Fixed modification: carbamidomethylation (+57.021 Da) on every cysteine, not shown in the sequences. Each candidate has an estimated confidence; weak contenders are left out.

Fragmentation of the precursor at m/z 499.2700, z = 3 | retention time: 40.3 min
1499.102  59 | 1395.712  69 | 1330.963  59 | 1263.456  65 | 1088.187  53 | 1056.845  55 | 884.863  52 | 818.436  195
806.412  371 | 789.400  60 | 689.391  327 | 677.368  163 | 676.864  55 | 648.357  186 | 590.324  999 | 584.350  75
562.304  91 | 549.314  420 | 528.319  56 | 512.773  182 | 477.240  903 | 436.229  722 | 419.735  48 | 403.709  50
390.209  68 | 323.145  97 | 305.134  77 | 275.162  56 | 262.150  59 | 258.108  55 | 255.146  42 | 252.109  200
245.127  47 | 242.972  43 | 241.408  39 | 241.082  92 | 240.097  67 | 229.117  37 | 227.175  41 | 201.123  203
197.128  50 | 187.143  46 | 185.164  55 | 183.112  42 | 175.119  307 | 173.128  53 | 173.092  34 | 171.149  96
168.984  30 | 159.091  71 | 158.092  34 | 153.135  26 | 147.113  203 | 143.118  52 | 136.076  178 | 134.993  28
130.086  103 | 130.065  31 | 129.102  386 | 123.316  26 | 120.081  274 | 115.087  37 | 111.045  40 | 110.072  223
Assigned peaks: y1+ +R (175.119); y2+ +S (262.150); y3+ +Q (390.209); y4+ +S (477.240); y5+ +I (590.324); y6+ +V (689.391); y7+ +E (818.436); b2+ +HN (252.109); b3+ +A (323.145); b4+ +L (436.229); b5+ +I (549.314); b5++ (275.162); b6+ +Q (677.368); b7+ +E (806.412); b7++ (403.709); y1-NH3+ (158.092); y2-NH3+ (245.127); b3-H2O+ (305.134); internal IS-CO (173.128); internal IS-H2O (183.112); internal IS (201.123); internal LI (227.175); internal EV (229.117); internal QE-H2O (240.097); internal QE (258.108); imm(H) (110.072)
Potential peptides: {"HNALIQEVISQSR via the M+1 peak": "90%"}
Elemental formula: C63H107N21O21
Monoisotopic mass: 1493.7950 Da
Matched intensity: 65%
Backbone bonds with an ion: 11 of 12
Organism: Homo sapiens
Stretches of unproven order: H1-N2

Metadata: In terms of species, the sample is from Homo sapiens. Peptides were produced with trypsin as the protease. Tandem mass spectra were obtained by HCD.